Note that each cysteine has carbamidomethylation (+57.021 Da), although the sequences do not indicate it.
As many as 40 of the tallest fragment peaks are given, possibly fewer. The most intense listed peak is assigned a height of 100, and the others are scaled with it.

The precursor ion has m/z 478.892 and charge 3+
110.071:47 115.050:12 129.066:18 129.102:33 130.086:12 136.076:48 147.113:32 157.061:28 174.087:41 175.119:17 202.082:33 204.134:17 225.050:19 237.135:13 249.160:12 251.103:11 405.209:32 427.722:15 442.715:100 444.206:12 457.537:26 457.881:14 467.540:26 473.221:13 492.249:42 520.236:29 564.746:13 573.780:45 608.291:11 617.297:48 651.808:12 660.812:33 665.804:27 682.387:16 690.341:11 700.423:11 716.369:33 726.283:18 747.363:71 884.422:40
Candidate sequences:
  NSSYVHGGLDSNGK - 99%
Mods: none | Monoisotopic mass: 1433.6535 Da | Explained intensity: 72% | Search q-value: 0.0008 | Source protein: Ras GTPase-activating protein-binding protein 1 (G3BP1, Q13283) | Position in protein: 37-50 | Species: Homo sapiens | Observed mass: 1433.654 Da | Order taken from the database: G8-L9, S11-N12
Peak labels:
110.071 immonium H
115.050 internal GG
129.102 y1-H2O
130.086 y1-NH3
136.076 immonium Y
147.113 y1
174.087 a2
202.082 b2
204.134 y2
237.135 internal VH
251.103 internal SY
405.209 y4
442.715 y9^2
473.221 p-NH3^3
492.249 y10^2
520.236 y5
573.780 y11^2
608.291 y12-H2O^2
617.297 y12^2
651.808 y13-H2O^2
660.812 y13^2
690.341 y7
747.363 y8
884.422 y9

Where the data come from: organism=Homo sapiens. Experimental condition: material: PBMC-derived macrophages; treatment: IFN-gamma; dose: 10 ng/mL; time: 48 h; medium: RPMI-1640 with 5% human serum and M-CSF. Proteolysis: trypsin. Acquisition details: instrument Orbitrap Exploris 480, fragmentation HCD.